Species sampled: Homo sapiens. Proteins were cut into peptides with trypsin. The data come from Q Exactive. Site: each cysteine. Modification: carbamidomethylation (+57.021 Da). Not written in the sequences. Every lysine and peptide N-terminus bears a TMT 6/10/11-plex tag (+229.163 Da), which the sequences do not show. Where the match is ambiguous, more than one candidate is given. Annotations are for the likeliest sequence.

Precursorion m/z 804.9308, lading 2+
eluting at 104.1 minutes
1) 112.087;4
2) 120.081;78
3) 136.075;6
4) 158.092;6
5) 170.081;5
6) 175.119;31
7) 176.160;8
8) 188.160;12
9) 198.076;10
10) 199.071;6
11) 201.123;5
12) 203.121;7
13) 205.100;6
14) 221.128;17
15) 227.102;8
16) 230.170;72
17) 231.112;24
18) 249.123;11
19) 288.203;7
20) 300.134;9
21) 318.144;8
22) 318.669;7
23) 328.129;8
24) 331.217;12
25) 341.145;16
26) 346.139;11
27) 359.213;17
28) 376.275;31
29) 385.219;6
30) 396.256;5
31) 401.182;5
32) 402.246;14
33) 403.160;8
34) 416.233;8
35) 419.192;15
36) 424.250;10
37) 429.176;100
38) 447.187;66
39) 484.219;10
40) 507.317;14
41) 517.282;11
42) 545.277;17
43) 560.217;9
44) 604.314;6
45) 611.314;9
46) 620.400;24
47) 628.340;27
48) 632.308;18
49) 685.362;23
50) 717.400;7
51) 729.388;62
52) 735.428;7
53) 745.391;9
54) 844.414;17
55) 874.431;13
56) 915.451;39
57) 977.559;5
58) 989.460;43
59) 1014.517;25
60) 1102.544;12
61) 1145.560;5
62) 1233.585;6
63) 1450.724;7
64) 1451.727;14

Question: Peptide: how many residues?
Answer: Peptide length = 10 residues.

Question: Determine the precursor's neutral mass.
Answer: The neutral mass is 1607.847 Da, from (m/z − 1.00728) × 2.

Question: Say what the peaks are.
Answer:
  376.275 y1
  507.317 y2
  620.400 y3
  735.428 y4
  977.559 y6
  359.213 b1
  416.233 b2
  545.277 b3
  632.308 b4
  745.391 b5
  874.431 b6
  989.460 b7
  1102.544 b8
  1233.585 b9
  331.217 a1
  517.282 a3
  604.314 a4
  717.400 a5
  230.170 intact tag

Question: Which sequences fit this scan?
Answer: EGESLEDLMK [0.99]

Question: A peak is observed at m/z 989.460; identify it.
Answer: m/z: 989.460 | Ion: b7 | Description: the first 7 residues (EGESLED), charge 1+

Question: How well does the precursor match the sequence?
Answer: Taking 804.9314 as the calculated m/z, the error equals -0.7 ppm.

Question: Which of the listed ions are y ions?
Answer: y1, y2, y3, y4 and y6.

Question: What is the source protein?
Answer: Plastin-2 (LCP1, P13796), residues 254 to 263.